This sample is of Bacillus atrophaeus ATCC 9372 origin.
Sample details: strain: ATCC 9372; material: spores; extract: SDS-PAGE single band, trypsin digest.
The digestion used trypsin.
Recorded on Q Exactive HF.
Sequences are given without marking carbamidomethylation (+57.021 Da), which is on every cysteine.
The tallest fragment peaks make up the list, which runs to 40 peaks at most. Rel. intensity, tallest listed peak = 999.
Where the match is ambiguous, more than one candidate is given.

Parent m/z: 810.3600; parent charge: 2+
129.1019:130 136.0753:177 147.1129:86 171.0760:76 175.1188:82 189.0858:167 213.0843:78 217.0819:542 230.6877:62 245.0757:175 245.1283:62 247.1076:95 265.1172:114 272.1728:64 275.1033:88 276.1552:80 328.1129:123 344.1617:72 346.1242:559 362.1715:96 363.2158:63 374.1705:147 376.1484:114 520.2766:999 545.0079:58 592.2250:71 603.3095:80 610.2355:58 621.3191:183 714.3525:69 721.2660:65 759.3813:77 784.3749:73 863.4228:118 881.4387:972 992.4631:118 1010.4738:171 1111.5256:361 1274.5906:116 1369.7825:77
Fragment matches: 147.1129 (y1), 276.1552 (y2), 520.2766 (y4), 621.3191 (y5), 881.4387 (y7), 1010.4738 (y8), 1111.5256 (y9), 1274.5906 (y10), 217.0819 (b2), 346.1242 (b3), 610.2355 (b5), 129.1019 (y1-H2O), 603.3095 (y5-H2O), 863.4228 (y7-H2O), 992.4631 (y8-H2O), 328.1129 (b3-H2O), 592.2250 (b5-H2O), 721.2660 (b6-H2O), 189.0858 (a2), 245.0757 (int. DE), 245.1283 (int. PF), 247.1076 (int. YT-H2O), 265.1172 (int. YT), 344.1617 (int. PYT-H2O), 362.1715 (int. PYT), 374.1705 (int. PFE), 136.0753 (Imm-Y)
Leading candidate: TDEYTEPYTPFEK 0.99
Elemental formula: C74H102N14O27
Calculated mass: 1618.7039 Da
Precursor mass error: +1.0 ppm
Intensity explained: 86%
Bonds covered: 9 of 12
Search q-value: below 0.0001
Source protein: Multifunctional fusion protein (secD, A0ABN3ZG29)
Residues: 434-446